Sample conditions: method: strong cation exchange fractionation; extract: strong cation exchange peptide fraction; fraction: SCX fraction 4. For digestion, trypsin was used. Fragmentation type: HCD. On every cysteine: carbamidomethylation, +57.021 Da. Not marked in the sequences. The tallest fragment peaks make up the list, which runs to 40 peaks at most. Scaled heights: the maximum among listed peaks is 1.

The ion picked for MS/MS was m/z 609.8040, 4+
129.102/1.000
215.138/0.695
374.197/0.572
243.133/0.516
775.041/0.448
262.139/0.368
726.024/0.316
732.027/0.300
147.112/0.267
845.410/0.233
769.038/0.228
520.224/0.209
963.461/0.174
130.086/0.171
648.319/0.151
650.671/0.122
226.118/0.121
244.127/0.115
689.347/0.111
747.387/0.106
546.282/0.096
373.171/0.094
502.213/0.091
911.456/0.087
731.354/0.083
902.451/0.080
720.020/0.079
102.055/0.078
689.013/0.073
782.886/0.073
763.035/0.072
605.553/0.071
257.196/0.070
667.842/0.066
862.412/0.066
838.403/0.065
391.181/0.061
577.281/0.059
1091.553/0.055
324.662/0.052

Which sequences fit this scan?
IEEDKKETEDKKTDVKEEDK
Confidence: confident, 99%

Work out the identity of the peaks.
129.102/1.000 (y1-H2O)
215.138/0.695 (a2)
374.197/0.572 (y6^2)
243.133/0.516 (b2)
775.041/0.448 (y19^3)
262.139/0.368 (y2)
726.024/0.316 (unassigned)
732.027/0.300 (y18^3)
147.112/0.267 (y1)
845.410/0.233 (b14^2)
769.038/0.228 (unassigned)
520.224/0.209 (y4)
963.461/0.174 (y8)
130.086/0.171 (y1-NH3)
648.319/0.151 (y5)
650.671/0.122 (y16^3)
226.118/0.121 (unassigned)
244.127/0.115 (y2-H2O)
689.347/0.111 (y17^3 isotope)
747.387/0.106 (y6)
546.282/0.096 (y9^2)
373.171/0.094 (y3-H2O)
502.213/0.091 (y4-H2O)
911.456/0.087 (y15^2)
731.354/0.083 (unassigned)
902.451/0.080 (y15-H2O^2)
720.020/0.079 (unassigned)
102.055/0.078 (imm(E))
689.013/0.073 (y17^3)
782.886/0.073 (y13^2)
763.035/0.072 (unassigned)
605.553/0.071 (unassigned)
257.196/0.070 (internal KK)
667.842/0.066 (y11^2)
862.412/0.066 (y7)
838.403/0.065 (y14-H2O^2)
391.181/0.061 (y3)
577.281/0.059 (unassigned)
1091.553/0.055 (y9)
324.662/0.052 (y5^2)

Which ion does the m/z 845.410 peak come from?
m/z 845.410 represents b14^2, namely the first 14 residues (IEEDKKETEDKKTD), charge 2+.

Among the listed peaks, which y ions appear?
y1, y2, y3, y4, y5, y6, y7, y8, y9, y11, y13, y15, y16, y17, y18 and y19.

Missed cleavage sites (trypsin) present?
Total missed: 5 (after K5, K6, K11, K12 and K16).

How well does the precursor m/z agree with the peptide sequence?
Taking 609.8052 as the calculated m/z, the error equals -1.9 ppm.